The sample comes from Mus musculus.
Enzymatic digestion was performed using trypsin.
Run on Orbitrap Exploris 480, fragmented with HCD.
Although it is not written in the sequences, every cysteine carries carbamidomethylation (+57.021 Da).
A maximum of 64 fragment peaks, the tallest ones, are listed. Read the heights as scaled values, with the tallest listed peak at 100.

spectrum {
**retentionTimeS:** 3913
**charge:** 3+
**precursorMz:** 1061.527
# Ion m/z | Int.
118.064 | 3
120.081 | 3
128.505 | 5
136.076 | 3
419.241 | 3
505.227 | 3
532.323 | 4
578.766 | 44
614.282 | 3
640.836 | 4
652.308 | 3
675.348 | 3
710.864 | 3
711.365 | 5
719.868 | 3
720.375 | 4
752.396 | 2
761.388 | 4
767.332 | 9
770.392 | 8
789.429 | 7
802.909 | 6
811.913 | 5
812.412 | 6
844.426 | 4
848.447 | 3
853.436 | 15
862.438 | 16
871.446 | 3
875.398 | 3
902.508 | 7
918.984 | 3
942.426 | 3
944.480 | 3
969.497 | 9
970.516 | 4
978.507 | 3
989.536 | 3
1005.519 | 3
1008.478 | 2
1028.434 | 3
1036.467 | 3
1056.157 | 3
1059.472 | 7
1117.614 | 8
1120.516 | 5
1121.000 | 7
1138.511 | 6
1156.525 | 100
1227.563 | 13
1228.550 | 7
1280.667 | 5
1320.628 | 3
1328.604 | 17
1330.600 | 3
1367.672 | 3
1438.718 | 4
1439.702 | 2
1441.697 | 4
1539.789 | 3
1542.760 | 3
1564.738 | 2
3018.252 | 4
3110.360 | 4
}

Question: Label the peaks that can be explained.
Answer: y5 = 505.227, y9 = 875.398, y11 +PS = 1059.472, y12 +P = 1156.525, y12++ = 578.766, y13 +A = 1227.563, y13++ = 614.282, y14 +T = 1328.604, y15 +I = 1441.697, y16 +T = 1542.760, b4 = 419.241, b5 +L = 532.323, b7 +QE = 789.429, b8 +I = 902.508, b9 +S = 989.536, b11 +GA = 1117.614, b12 +Y = 1280.667, b12++ = 640.836, b13 +S = 1367.672, b14 +A = 1438.718, b14++ = 719.868, b15 +T = 1539.789, b15++ = 770.392, b17++ +TT = 871.446, b19++ +IT = 978.507, y12-H2O = 1138.511, b13-H2O++ = 675.348, b14-H2O++ = 710.864, b14-NH3++ = 711.365, b15-H2O++ = 761.388, b16-H2O++ = 811.913, b16-NH3++ = 812.412, b17-H2O++ = 862.438, b18-H2O++ = 918.984, b19-H2O++ = 969.497, b20-NH3++ = 1005.519, immonium Y = 136.076, b14++ isotope = 720.375

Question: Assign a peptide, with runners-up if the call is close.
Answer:
* PAHILQEISGAYSATTTITAPPSGGQQN[Deamidated]GGEK [probable]

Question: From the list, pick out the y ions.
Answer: y5, y9, y11, y12, y13, y14, y15 and y16.

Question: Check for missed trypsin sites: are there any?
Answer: Count: 0.